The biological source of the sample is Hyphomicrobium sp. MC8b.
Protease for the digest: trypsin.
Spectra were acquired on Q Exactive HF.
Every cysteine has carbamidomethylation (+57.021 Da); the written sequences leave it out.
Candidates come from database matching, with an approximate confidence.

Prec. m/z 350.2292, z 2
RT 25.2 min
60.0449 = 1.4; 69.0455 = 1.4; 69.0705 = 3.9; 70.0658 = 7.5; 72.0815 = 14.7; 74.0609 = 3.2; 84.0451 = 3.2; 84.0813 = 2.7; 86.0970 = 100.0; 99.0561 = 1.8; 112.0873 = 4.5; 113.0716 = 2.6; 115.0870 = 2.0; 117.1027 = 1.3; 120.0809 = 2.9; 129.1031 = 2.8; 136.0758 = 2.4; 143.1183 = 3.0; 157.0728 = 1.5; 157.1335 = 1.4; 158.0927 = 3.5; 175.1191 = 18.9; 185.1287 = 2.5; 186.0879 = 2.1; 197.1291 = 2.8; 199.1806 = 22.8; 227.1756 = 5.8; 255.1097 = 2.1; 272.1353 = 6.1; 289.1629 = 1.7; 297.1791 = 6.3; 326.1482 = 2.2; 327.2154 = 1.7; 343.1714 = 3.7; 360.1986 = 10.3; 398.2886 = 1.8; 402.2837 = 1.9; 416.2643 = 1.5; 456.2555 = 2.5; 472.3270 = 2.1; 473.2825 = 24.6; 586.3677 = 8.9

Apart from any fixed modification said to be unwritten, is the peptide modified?
No.

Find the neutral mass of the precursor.
The calculation (m/z − 1.00728) × 2 returns 698.444 Da.

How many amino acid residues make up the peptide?
It has 7 residues.

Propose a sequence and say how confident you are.
1) IILAGGR [0.98]

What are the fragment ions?
y(1) (175.1191), y(3) (289.1629), y(4) (360.1986), y(5) (473.2825), y(6) (586.3677), b(2) (227.1756), y(1)-NH3 (158.0927), y(3)-NH3 (272.1353), y(4)-NH3 (343.1714), y(5)-NH3 (456.2555), a(2) (199.1806), internal LA-CO (157.1335), internal LA (185.1287), internal AGG (186.0879), imm L/I (86.0970), imm R-NH3 (112.0873)

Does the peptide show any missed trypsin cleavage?
None.

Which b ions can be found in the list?
b2.

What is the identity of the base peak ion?
m/z 86.0970 corresponds to imm L/I, i.e. the immonium ion of leucine or isoleucine.